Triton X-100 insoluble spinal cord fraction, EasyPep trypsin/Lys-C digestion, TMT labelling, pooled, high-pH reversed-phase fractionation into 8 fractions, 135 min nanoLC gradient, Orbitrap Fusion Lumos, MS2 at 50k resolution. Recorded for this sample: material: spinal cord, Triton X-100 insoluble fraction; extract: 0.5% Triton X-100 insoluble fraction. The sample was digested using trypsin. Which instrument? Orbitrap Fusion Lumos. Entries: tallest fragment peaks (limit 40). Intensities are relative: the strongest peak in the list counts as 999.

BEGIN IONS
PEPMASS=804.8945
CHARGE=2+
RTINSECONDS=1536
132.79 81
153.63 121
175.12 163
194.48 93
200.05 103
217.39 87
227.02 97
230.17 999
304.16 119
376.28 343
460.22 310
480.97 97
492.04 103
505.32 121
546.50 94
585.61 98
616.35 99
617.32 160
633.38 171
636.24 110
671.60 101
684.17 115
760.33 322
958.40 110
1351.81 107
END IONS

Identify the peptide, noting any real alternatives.
1. (tmt)-DDNADTDQEK(tmt) [0.99]

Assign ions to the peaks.
intact tag (230.17), y1 (376.28), b5 (760.33), b2 (460.22), y3 (633.38), y2 (505.32), b7-H2O (958.40), y3-NH3 (616.35)